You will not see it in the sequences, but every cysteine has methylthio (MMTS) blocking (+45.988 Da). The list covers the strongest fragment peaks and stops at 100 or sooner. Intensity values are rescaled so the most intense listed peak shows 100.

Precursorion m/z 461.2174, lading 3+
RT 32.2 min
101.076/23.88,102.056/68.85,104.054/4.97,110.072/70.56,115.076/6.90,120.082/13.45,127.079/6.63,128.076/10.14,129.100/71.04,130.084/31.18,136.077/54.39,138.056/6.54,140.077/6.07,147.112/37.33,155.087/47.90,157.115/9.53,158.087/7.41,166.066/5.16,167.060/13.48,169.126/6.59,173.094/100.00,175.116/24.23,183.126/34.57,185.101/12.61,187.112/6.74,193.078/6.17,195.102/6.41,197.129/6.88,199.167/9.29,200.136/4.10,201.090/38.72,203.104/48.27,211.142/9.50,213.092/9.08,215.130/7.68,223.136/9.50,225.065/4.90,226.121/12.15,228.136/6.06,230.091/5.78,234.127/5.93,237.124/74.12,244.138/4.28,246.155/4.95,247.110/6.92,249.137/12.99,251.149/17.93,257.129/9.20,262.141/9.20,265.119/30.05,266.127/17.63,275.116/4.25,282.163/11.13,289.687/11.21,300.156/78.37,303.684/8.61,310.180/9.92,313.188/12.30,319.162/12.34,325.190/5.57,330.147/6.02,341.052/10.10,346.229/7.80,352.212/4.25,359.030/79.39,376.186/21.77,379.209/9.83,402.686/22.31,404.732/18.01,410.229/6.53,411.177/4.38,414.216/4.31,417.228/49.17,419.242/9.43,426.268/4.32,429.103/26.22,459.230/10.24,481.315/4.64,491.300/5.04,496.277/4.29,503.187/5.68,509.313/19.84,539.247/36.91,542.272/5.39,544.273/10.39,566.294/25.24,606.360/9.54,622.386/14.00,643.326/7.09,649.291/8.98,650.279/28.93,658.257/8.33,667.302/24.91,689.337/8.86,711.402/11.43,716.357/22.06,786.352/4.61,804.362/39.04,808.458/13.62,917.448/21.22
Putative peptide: AETYLHQYGGDK
Match confidence: very high
PTMs: none
Formula: C61H88N16O21
Monoisotopic mass: 1380.6310 Da
Precursor error: -0.5 ppm
Bonds covered: 9 of 11
Precursor neutral mass: 1380.630 Da
Annotation:
y1: 147.112
y2: 262.141
y3: 319.162
y4: 376.186
y5: 539.247
y6: 667.302
y7: 804.362
y7++: 402.686
y8: 917.448
y8++: 459.230
b2: 201.090
y1-NH3: 130.084
y6-H2O: 649.291
y6-NH3: 650.279
y7-H2O: 786.352
a2: 173.094
LHQ internal: 379.209
YLH internal: 414.216
YLHQ internal: 542.272
E immonium: 102.056
H immonium: 110.072
Y immonium: 136.077

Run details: Taxonomy: Solanum tuberosum. Sample details: material: tuber tissue. Enzyme used for proteolysis: trypsin. Source instrument: Q Exactive.